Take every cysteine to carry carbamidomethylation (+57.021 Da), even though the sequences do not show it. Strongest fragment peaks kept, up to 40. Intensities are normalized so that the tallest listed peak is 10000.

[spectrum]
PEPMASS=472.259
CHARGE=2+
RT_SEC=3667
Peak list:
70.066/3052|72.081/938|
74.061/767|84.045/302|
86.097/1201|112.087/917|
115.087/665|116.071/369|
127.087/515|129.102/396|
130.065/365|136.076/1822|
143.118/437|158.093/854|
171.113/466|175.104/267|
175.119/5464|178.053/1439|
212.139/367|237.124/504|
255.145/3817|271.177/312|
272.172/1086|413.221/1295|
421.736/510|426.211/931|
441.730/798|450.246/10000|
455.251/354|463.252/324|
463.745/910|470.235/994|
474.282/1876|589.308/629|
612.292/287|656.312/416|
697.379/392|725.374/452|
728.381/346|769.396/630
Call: TPRDWLR (confidence 0.98)
Theoretical neutral mass: 942.5035 Da | Backbone bonds with an ion: 5 of 6 | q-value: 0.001 | Source protein: Uncharacterized protein (LtaPh_1504100, A0A640KC04) | Position in protein: 54-60 | Protein's organism: Leishmania tarentolae | Neutral mass: 942.503 Da
Ion assignments: {"imm. P": 70.066, "a(1)": 74.061, "imm. L/I": 86.097, "imm. R-NH3": 112.087, "y(1)-NH3": 158.093, "a(2)": 171.113, "y(1)": 175.119, "y(2)-NH3": 271.177, "y(6)-NH3^2": 413.221, "y(6)^2": 421.736, "p-H2O^2": 463.252, "p-NH3^2": 463.745, "b(4)": 470.235, "y(3)": 474.282, "y(4)": 589.308, "b(5)": 656.312, "y(5)-NH3": 728.381, "b(6)": 769.396}

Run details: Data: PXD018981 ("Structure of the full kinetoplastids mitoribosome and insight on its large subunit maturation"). Species listed for the study: Leishmania tarentolae and Trypanosoma cruzi cruzi. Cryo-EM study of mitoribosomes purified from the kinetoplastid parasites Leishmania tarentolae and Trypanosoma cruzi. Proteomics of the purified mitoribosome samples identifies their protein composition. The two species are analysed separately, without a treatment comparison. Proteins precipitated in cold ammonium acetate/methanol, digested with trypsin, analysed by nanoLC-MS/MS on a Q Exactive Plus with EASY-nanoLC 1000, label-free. The digesting enzyme was trypsin.